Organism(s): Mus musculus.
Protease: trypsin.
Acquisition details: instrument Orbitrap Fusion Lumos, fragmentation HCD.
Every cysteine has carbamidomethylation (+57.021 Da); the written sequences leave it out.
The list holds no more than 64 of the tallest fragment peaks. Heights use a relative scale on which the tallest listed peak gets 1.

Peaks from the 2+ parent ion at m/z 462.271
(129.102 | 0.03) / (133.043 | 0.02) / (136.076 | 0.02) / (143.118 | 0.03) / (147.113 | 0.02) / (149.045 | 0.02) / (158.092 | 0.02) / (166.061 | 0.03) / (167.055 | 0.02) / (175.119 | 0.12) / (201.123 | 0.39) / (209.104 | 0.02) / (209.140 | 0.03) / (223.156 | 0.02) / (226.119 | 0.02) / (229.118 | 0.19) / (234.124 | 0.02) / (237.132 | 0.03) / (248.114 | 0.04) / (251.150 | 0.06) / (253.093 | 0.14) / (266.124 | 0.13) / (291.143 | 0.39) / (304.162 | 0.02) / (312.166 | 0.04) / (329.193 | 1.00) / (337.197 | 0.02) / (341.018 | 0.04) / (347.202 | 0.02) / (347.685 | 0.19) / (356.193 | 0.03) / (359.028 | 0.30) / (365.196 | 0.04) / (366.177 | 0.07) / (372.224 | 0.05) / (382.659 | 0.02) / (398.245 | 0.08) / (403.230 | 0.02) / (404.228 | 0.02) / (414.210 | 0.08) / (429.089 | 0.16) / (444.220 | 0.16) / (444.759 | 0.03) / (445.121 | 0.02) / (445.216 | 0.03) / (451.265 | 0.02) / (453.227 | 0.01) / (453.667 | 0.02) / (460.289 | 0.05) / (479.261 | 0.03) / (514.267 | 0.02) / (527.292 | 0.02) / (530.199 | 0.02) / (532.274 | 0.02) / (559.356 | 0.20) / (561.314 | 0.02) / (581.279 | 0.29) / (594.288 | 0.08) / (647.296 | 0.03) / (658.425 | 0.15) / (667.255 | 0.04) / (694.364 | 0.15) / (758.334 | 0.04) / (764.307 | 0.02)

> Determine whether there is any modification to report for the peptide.
No, there is none to report.

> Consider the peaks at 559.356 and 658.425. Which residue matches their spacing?
The step is 99.069; valine (V) has residue mass 99.068 and matches it.

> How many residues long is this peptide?
9 residues in total.

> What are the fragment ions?
175.119: y1 +R | 347.202: y3 +TA | 460.289: y4 +L | 559.356: y5 +V | 658.425: y6 +V | 398.245: y7^2 +H | 266.124: b3 +GAH | 365.196: b4 +V | 158.092: y1-NH3 | 329.193: y3-H2O | 248.114: b3-H2O | 337.197: a4

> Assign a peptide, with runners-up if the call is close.
GAHVVLTAR
Reliability: good, 90%
Could also be: none in contention

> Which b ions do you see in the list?
b3 and b4.

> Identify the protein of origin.
11-beta-hydroxysteroid dehydrogenase 1 (Hsd11b1, P50172), residues 58 to 66.

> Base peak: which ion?
m/z 329.193 corresponds to y3-H2O, i.e. the last 3 residues (TAR), charge 1+ after loss of water.